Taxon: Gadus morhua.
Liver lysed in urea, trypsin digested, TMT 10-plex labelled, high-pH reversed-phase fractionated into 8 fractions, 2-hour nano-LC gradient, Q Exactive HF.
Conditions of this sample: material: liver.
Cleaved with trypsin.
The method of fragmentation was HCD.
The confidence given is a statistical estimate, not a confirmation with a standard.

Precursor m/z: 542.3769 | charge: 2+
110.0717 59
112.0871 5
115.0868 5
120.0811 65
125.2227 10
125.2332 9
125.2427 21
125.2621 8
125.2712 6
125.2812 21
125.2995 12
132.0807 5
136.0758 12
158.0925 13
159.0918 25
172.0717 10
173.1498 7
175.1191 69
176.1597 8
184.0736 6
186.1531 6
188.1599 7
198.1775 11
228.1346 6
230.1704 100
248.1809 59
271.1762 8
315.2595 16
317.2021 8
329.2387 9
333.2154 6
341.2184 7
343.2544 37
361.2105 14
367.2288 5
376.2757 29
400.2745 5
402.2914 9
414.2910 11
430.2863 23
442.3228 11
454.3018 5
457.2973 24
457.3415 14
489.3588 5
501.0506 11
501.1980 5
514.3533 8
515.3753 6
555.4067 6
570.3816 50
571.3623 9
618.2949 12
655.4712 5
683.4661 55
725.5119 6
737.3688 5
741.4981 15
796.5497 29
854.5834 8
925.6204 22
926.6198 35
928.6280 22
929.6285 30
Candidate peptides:
1. [TMT6plex]-LNLLLLR [about even, 45%]
2. [TMT6plex]-INILLLR [about even, 45%]
3. [TMT6plex]-LNLILLR [less likely, 5%]
Leucine and isoleucine cannot be told apart here.
Measured neutral mass: 1082.739 Da
Annotation for the first candidate:
immonium R-NH3: 112.09
y1-NH3: 158.09
y1: 175.12
intact tag: 230.17
y2-NH3: 271.18
a1: 315.26
internal NLL: 341.22
b1: 343.25
internal NLLL: 454.30
b2: 457.30
b3: 570.38
a4: 655.47
b4: 683.47
y6: 741.50
b5: 796.55